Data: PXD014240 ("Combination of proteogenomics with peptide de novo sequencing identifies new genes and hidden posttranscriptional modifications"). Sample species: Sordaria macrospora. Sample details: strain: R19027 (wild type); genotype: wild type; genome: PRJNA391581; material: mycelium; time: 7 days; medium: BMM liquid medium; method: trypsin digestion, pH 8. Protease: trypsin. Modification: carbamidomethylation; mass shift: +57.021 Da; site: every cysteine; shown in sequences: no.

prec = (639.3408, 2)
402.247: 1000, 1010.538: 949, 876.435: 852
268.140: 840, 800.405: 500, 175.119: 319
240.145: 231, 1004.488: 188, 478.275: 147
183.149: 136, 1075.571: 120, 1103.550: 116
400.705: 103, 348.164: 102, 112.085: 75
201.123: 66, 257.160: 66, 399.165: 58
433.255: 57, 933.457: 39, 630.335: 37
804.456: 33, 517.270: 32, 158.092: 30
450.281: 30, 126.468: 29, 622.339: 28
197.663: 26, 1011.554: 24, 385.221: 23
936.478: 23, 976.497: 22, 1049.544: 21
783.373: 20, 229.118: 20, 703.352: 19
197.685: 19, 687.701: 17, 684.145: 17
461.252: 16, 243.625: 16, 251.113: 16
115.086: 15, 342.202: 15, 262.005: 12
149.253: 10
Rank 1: (-17.03)-QRPIPWDGAVR (confidence 0.99)
Mods: cyclisation to pyroglutamate on the N-terminus; Elemental formula: C58H88N18O15; Monoisotopic mass: 1276.6677 Da; Precursor mass error: -0.5 ppm; Matched intensity: 90%; Bond coverage: 8 of 10; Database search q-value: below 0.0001; Species: Sordaria macrospora; Measured neutral mass: 1276.667 Da
Fragment annotation: y4 at 402.247; y9 at 1010.538; b7 at 876.435; b2 at 268.140; y7 at 800.405; y1 at 175.119; a2 at 240.145; b9 at 1004.488; b4 at 478.275; a10 at 1075.571; b10 at 1103.550; y7²⁺ at 400.705; b3-NH3 at 348.164; y2-NH3 at 257.160; internal PWD at 399.165; b8 at 933.457; p-H2O²⁺ at 630.335; y5 at 517.270; y1-NH3 at 158.092; a4 at 450.281; y4-NH3 at 385.221; a9 at 976.497; y7-NH3 at 783.373; y6 at 703.352; b4-NH3 at 461.252; b2-NH3 at 251.113